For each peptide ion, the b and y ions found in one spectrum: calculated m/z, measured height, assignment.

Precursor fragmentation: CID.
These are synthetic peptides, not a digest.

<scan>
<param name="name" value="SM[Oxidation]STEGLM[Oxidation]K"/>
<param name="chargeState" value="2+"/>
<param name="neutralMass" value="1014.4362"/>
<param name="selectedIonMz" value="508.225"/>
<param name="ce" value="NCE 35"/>
<mz_array>147.113 235.075 294.148 297.152 322.107 347.676 391.192 407.232 423.154 464.254 464.709 552.197 593.296 609.218 694.344 722.303 781.376 869.338 928.411</mz_array>
<intensity_array>2 34 7 1 6 1 3 4 5 30 30 5 13 2 17 3 100 7 1</intensity_array>
<ann>"y1" "b2" "y2" "y5²⁺" "b3" "y6²⁺" "y7²⁺" "y3" "b4" "y4" "y8²⁺" "b5" "y5" "b6" "y6" "b7" "y7" "b8" "y8"</ann>
</scan>

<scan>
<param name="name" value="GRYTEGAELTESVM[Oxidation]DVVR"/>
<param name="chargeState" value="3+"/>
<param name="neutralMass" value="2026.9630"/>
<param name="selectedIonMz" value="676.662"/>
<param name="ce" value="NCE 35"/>
<mz_array>214.130 274.187 304.145 318.163 367.697 368.175 373.256 377.193 411.213 432.696 475.734 478.241 488.283 489.238 526.258 539.762 582.800 604.283 607.283 635.318 647.321 647.799 682.840 697.333 711.351 734.387 735.342 770.851 821.419 826.396 828.365 864.385 877.899 907.927 927.433 950.461 977.469 985.978 1051.509 1078.516 1164.593 1207.559 1293.635 1294.591 1364.673 1393.659 1421.694 1540.695</mz_array>
<intensity_array>1 16 1 1 2 3 4 1 4 4 10 2 21 24 18 36 7 36 6 46 4 40 1 17 2 25 16 31 55 3 9 23 60 3 100 29 13 1 17 5 2 3 1 1 1 1 1 1</intensity_array>
<ann>"b2" "y2" "b5²⁺" "y5²⁺" "y6²⁺" "b7²⁺" "y3" "b3" "y7²⁺" "b8²⁺" "y8²⁺" "b4" "y4" "b9²⁺" "y9²⁺" "b10²⁺" "y10²⁺" "b11²⁺" "b5" "y5" "y11²⁺" "b12²⁺" "y12²⁺" "b13²⁺" "y13²⁺" "y6" "b7" "b14²⁺" "y7" "y15²⁺" "b15²⁺" "b8" "b16²⁺" "y16²⁺" "b17²⁺" "y8" "b9" "y17²⁺" "y9" "b10" "y10" "b11" "y11" "b12" "y12" "b13" "y13" "b14"</ann>
</scan>

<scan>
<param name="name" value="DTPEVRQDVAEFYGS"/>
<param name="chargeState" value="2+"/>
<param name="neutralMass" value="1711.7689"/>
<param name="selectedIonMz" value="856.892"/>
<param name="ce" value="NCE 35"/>
<mz_array>314.135 326.135 443.177 471.220 473.203 520.754 542.246 556.273 586.273 602.246 620.794 635.807 673.283 694.328 698.347 700.328 748.854 772.351 775.860 799.378 804.370 826.405 887.378 941.432 1015.437 1040.501 1111.538 1171.538 1240.580 1270.606 1387.649 1399.649 1496.702 1550.712 1597.749 1607.734</mz_array>
<intensity_array>1 14 2 1 26 1 4 2 8 11 19 1 28 52 7 2 80 8 100 8 97 11 3 12 4 60 46 16 87 7 59 1 2 2 1 1</intensity_array>
<ann>"b3" "y3" "b4" "b8²⁺" "y4" "b9²⁺" "b5" "b10²⁺" "y10²⁺" "y5" "b11²⁺" "y11²⁺" "y6" "b12²⁺" "b6" "y12²⁺" "y13²⁺" "y7" "b13²⁺" "y14²⁺" "b14²⁺" "b7" "y8" "b8" "y9" "b9" "b10" "y10" "b11" "y11" "b12" "y12" "y13" "b13" "y14" "b14"</ann>
</scan>

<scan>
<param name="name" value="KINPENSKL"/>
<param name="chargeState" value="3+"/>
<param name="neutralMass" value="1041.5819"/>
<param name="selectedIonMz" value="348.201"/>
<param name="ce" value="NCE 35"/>
<mz_array>132.102 174.118 227.145 231.140 242.186 260.197 291.666 348.687 356.229 392.203 401.209 453.282 456.251 457.751 461.272 582.325 590.314 687.367 696.367 783.400</mz_array>
<intensity_array>8 1 11 4 7 5 86 1 21 2 5 8 48 8 100 3 1 1 1 1</intensity_array>
<ann>"y1" "y3²⁺" "b4²⁺" "y4²⁺" "b2" "y2" "b5²⁺" "b6²⁺" "b3" "b7²⁺" "y7²⁺" "b4" "b8²⁺" "y8²⁺" "y4" "b5" "y5" "y6" "b6" "b7"</ann>
</scan>

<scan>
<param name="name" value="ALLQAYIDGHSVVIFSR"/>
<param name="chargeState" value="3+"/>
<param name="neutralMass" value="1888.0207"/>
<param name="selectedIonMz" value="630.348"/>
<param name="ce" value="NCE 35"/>
<mz_array>185.128 205.113 261.655 262.151 298.213 311.190 404.240 409.219 426.271 472.769 497.308 501.280 522.303 541.785 558.793 585.301 615.336 621.372 634.835 660.372 684.370 696.867 720.440 732.386 740.912 773.456 796.415 807.472 814.446 852.957 857.962 888.483 909.499 944.531 945.504 1001.553 1082.563 1116.580 1169.595 1268.663 1367.732</mz_array>
<intensity_array>4 1 1 2 7 3 1 13 10 2 10 11 17 4 17 10 15 69 2 6 17 51 3 86 8 5 76 4 5 100 3 5 1 1 2 1 1 1 1 3 1</intensity_array>
<ann>"b2" "y3²⁺" "y4²⁺" "y2" "b3" "y5²⁺" "y7²⁺" "y3" "b4" "y8²⁺" "b5" "y9²⁺" "y4" "b10²⁺" "y10²⁺" "b11²⁺" "y11²⁺" "y5" "b12²⁺" "b6" "b13²⁺" "y12²⁺" "y6" "y13²⁺" "b14²⁺" "b7" "y14²⁺" "y7" "b15²⁺" "y15²⁺" "b16²⁺" "b8" "y16²⁺" "y8" "b9" "y9" "b10" "y10" "b11" "b12" "b13"</ann>
</scan>

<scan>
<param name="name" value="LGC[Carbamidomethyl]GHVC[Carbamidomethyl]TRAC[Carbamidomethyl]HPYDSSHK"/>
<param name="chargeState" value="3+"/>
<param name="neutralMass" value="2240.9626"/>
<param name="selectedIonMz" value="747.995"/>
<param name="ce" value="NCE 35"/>
<mz_array>263.116 284.172 287.135 331.143 388.165 392.665 417.193 443.189 458.236 485.723 521.240 525.224 556.758 565.738 573.263 601.256 624.292 636.773 679.307 705.303 729.831 736.326 753.829 784.323 809.846 833.379 835.361 859.380 885.371 892.874 927.910 956.420 979.906 1036.436 1041.472 1064.947 1112.509 1130.468 1201.505 1272.539 1409.598 1669.714</mz_array>
<intensity_array>1 3 1 3 2 2 3 1 29 1 2 15 2 1 3 2 20 8 7 98 31 27 1 3 22 28 8 22 4 100 10 23 10 3 1 1 2 1 1 4 6 1</intensity_array>
<ann>"b5²⁺" "y2" "y5²⁺" "b3" "b4" "b7²⁺" "y7²⁺" "b8²⁺" "y4" "y8²⁺" "b9²⁺" "b5" "b10²⁺" "y9²⁺" "y5" "y10²⁺" "b6" "b11²⁺" "y11²⁺" "b12²⁺" "y12²⁺" "y6" "b13²⁺" "b7" "y13²⁺" "y7" "b14²⁺" "y14²⁺" "b8" "b15²⁺" "y15²⁺" "y16²⁺" "b17²⁺" "y17²⁺" "b9" "y18²⁺" "b10" "y9" "y10" "b11" "b12" "b14"</ann>
</scan>

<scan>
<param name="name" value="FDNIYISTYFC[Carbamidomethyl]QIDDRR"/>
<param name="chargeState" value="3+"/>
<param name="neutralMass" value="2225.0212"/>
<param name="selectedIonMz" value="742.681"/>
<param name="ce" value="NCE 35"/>
<mz_array>223.627 263.103 281.141 331.220 377.146 401.712 446.247 481.727 490.230 555.261 561.274 636.793 653.293 674.358 687.317 766.377 787.375 802.417 853.409 925.449 954.457 1026.462 1109.516 1117.520 1424.619 1552.678 1895.816</mz_array>
<intensity_array>1 7 1 3 20 1 3 1 20 3 1 11 12 1 13 5 100 1 1 33 1 1 1 1 1 1 1</intensity_array>
<ann>"y3²⁺" "b2" "y4²⁺" "y2" "b3" "y6²⁺" "y3" "y7²⁺" "b4" "y8²⁺" "y4" "y9²⁺" "b5" "y5" "y10²⁺" "b6" "y12²⁺" "y6" "b7" "y14²⁺" "b8" "b16²⁺" "y8" "b9" "b11" "b12" "b15"</ann>
</scan>

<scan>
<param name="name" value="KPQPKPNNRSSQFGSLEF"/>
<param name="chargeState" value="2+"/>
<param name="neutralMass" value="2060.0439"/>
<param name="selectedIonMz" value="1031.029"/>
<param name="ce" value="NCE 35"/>
<mz_array>295.129 354.214 408.213 451.266 495.245 552.266 579.283 579.361 617.836 636.304 676.414 681.865 693.326 699.335 741.852 755.400 783.910 790.457 805.900 827.393 827.426 854.426 883.968 904.500 914.425 918.455 948.490 966.982 1001.457 1060.601 1147.633 1157.559 1234.665 1271.601 1362.724 1385.644 1482.697 1509.792 1566.814 1610.792 1653.846 1707.845 1766.930 1835.903 1932.956</mz_array>
<intensity_array>1 9 1 1 1 1 9 9 1 1 1 3 3 4 7 12 10 3 10 25 25 41 44 3 2 9 100 78 3 5 3 7 4 5 6 3 69 1 1 5 1 83 1 2 1</intensity_array>
<ann>"y2" "b3" "y3" "b4" "y4" "y5" "y10²⁺" "b5" "b11²⁺" "y11²⁺" "b6" "b12²⁺" "y12²⁺" "y6" "y13²⁺" "b13²⁺" "b14²⁺" "b7" "y14²⁺" "y7" "b15²⁺" "y15²⁺" "b16²⁺" "b8" "y8" "y16²⁺" "b17²⁺" "y17²⁺" "y9" "b9" "b10" "y10" "b11" "y11" "b12" "y12" "y13" "b13" "b14" "y14" "b15" "y15" "b16" "y16" "y17"</ann>
</scan>